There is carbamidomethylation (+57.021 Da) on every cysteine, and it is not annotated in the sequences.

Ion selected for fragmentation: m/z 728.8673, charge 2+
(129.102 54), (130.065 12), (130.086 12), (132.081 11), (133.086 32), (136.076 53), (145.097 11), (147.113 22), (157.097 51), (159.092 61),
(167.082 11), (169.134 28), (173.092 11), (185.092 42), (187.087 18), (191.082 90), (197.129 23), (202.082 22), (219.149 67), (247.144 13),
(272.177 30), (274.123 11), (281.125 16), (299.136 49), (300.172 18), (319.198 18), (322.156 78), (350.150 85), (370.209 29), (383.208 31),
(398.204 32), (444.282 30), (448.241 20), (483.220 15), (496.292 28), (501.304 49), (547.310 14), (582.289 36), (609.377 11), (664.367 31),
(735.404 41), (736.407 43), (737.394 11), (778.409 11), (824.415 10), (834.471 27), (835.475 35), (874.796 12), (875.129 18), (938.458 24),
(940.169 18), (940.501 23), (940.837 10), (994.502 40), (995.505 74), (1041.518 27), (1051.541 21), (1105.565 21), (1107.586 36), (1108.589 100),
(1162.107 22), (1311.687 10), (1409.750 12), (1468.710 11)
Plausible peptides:
1. YWLCVAYGPSIK (confidence 99%)
Modified residues: only the fixed ones; Molecular formula: C70H101N15O17S; Theoretical neutral mass: 1455.7221 Da; Precursor mass error: -1.4 ppm; Share of listed intensity explained: 32%; Backbone bonds with an ion: 8 of 11; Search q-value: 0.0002; Taxon: Drosophila melanogaster
What each peak is: 129.102 = y(1)-H2O, 130.086 = y(1)-NH3, 136.076 = Y immonium, 147.113 = y(1), 159.092 = W immonium, 322.156 = a(2), 350.150 = b(2), 444.282 = y(4), 501.304 = y(5), 664.367 = y(6), 735.404 = y(7), 834.471 = y(8), 994.502 = y(9), 1107.586 = y(10)

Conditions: The sample analysed here came from Drosophila melanogaster. The proteins were cleaved with trypsin. For these measurements the instrument was Orbitrap Eclipse and fragmentation was done by HCD.